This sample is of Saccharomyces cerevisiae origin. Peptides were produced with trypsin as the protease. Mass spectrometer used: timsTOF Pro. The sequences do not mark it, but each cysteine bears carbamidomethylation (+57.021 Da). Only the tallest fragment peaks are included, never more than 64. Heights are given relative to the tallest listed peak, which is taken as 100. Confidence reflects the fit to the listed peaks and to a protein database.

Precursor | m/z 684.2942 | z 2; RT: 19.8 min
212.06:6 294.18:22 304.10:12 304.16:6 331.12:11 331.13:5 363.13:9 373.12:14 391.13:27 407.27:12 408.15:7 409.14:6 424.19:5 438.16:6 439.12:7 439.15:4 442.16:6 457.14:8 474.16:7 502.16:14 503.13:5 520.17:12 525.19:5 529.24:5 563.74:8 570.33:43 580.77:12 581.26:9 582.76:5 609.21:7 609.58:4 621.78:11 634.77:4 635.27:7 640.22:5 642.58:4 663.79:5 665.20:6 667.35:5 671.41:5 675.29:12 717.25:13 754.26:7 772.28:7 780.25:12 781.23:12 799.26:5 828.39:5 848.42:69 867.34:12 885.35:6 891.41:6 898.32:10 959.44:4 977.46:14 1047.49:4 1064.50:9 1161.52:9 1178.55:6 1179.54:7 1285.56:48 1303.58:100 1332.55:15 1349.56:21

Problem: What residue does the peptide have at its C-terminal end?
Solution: Lysine, K.

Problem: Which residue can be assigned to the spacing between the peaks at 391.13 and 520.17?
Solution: The distance between the peaks is 129.04, which fits the residue mass of glutamate (E), 129.04.

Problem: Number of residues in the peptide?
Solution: Peptide length = 10 residues.

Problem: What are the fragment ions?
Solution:
407.27  y3 +LFK
570.33  y4 +Y
848.42  y6 +YD
977.46  y7 +E
1064.50  y8 +S
1178.55  y9 +N
304.10  b2 +(ac)-M(ox)N
391.13  b3 +S
520.17  b4 +E
667.35  y5-H2O
1161.52  y9-NH3
580.77  y9-H2O 2+
581.26  y9-NH3 2+
373.12  b3-H2O
502.16  b4-H2O
780.25  b6-H2O
781.23  b6-NH3
363.13  a3
675.29  precursor-H2O 2+
331.12  internal-NSE
442.16  internal-YDY

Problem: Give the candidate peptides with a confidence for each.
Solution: (ac)-M(ox)NSEYDYLFK
ID confidence: 99%

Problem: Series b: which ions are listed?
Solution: b2, b3 and b4.

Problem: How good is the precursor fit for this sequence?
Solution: The m/z should be 684.2948 in theory, so the error is -0.9 ppm.

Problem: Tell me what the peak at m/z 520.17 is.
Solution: Identity of m/z 520.17: b4 - the first 4 residues (MNSE), charge 1+.